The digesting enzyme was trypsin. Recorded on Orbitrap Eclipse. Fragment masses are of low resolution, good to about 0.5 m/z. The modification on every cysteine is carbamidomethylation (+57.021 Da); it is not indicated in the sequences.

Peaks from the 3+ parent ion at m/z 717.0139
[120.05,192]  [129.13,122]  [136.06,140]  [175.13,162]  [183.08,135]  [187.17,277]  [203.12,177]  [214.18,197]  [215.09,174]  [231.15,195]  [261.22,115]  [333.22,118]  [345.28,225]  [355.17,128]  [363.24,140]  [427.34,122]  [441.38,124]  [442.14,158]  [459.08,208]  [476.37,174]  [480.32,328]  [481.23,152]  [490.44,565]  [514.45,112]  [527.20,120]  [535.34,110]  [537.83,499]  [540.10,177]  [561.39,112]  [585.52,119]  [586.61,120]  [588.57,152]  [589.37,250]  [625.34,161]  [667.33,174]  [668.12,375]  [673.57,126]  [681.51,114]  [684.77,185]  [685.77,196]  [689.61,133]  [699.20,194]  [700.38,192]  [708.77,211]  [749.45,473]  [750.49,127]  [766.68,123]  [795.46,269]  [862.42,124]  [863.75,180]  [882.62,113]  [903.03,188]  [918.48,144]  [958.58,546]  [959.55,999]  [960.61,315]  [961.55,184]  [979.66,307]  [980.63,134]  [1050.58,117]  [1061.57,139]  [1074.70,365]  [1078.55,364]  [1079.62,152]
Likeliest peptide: TNM[+15.9949]LLQLDGSTPICEDIGR
Confidence: 90%
Calculated mass: 2148.0191 Da
Precursor mass error: +0.4 ppm
Intensity explained: 32%
Bond coverage: 7 of 18
Measured neutral mass: 2148.020 Da
Residues the ladder does not order: T1-M3, L5-T11, C14-D16, I17-G18
Fragment matches:
959.55  y8
958.58  y17-H2O²⁺
749.45  y6
480.32  y8²⁺
960.61  y8+i
589.37  y5 or b5
345.28  y3
214.18  y2-H2O
903.03  b16²⁺
476.37  b4
175.13  y1
363.24  b3
750.49  y6+i
862.42  y7
561.39  a5